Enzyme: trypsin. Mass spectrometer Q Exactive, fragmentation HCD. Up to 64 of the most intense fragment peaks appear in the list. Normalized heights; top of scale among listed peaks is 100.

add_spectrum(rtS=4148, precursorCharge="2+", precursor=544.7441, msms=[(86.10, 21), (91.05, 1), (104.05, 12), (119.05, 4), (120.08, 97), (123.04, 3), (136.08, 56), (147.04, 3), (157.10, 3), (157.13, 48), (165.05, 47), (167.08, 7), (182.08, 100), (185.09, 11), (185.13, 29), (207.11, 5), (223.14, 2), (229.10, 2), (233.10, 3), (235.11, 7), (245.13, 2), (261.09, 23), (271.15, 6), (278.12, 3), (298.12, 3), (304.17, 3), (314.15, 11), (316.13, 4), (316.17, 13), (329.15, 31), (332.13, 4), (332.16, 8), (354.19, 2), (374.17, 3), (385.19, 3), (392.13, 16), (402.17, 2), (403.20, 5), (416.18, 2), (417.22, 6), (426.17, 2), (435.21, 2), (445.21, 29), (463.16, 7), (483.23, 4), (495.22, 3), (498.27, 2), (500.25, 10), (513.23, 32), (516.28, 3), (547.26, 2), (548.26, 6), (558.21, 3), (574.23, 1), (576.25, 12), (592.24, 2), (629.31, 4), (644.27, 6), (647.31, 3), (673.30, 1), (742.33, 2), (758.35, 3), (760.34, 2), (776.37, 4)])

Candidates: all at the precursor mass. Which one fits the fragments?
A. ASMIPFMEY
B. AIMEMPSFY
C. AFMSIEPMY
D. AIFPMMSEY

B, AIMEMPSFY.

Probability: 99%
Peak identities:
L/I immonium	86.10
M immonium	104.05
F immonium	120.08
Y immonium	136.08
internal PS-28	157.10
a2	157.13
internal PS-18	167.08
y1	182.08
internal PS	185.09
b2	185.13
internal SF-28	207.11
internal MP	229.10
internal ME-28	233.10
internal SF	235.11
internal IM	245.13
internal ME	261.09
internal MPS-18	298.12
internal PSF-18	314.15
internal MPS	316.13
b3	316.17
y2	329.15
internal PSF	332.16
internal IME	374.17
internal MEM	392.13
y3	416.18
b4	445.21
y4-18	495.22
y4	513.23
a5	548.26
b5	576.25
y5	644.27
b6	673.30
b7-18	742.33
b7	760.34